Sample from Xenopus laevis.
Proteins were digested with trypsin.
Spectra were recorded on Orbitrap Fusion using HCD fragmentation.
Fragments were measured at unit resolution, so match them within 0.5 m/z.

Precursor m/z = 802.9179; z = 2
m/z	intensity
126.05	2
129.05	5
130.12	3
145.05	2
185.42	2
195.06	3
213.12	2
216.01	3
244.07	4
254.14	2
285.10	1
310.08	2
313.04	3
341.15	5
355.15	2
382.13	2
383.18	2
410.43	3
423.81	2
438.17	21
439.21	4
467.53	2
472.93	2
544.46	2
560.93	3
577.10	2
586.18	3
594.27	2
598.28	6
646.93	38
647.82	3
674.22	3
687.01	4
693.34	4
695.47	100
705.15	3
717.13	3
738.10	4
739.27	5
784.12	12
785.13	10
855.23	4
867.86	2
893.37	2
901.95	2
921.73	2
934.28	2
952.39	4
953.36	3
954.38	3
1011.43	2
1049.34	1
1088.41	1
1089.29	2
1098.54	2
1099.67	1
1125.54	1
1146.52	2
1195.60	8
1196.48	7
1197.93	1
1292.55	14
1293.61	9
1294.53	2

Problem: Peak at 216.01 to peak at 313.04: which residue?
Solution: gap=97.03; residue=proline (P); residue mass=97.05

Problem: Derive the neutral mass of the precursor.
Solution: 1603.821 Da; that is (m/z − 1.00728) times 2.

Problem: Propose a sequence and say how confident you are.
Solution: SGAPPPSGSAVSTAPPPK, probability 99%

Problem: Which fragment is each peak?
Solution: 244.07 (y(2)); 341.15 (y(3)); 438.17 (y(4)); 1098.54 (y(12)); 1195.60 (y(13)); 598.28 (y(13)++); 1292.55 (y(14)); 646.93 (y(14)++); 695.47 (y(15)++); 216.01 (b(3)); 313.04 (b(4)); 129.05 (y(1)-H2O); 439.21 (y(4) 13C); 1099.67 (y(12) 13C); 1196.48 (y(13) 13C); 1293.61 (y(14) 13C)

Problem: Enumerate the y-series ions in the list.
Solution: y2, y3, y4, y12, y13, y14 and y15.

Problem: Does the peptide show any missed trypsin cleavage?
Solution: None present.

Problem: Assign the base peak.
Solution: The peak at m/z 695.47 is assigned to y(15)++, which represents the last 15 residues (PPPSGSAVSTAPPPK), charge 2+.